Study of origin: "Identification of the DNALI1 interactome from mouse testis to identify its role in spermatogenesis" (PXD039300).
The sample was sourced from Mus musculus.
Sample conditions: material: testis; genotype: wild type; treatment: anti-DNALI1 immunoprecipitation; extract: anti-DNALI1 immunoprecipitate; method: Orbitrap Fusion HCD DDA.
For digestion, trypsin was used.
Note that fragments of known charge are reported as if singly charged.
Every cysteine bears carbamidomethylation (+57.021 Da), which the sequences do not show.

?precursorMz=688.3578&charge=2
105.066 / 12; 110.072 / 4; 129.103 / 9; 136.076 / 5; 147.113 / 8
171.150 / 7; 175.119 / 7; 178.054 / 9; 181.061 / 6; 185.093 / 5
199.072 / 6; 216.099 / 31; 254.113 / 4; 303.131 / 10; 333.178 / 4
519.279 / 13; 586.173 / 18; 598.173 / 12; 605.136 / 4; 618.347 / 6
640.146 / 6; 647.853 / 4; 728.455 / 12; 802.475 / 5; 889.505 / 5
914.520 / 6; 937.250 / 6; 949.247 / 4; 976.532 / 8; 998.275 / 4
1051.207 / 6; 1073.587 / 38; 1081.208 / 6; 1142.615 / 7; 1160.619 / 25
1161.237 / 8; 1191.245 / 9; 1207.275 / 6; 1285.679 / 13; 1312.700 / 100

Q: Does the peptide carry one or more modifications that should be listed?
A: No.

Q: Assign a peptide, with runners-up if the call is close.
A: SQSPSSLAVSVGEK
Posterior probability: 99%

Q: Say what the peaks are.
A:
1073.587: y11
216.099: b2
1160.619: y12
519.279: y5
303.131: b3
129.103: y1-H2O
976.532: y10
147.113: y1
1142.615: y12-H2O
618.347: y6
199.072: b2-NH3
889.505: y9
802.475: y8
333.178: y3

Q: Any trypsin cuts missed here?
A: No, none.

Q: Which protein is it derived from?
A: ENSMUSG00000076577 protein (Igkv8-30, Q52L64), residues 25 to 38; it is shared, with other genes numbering 2.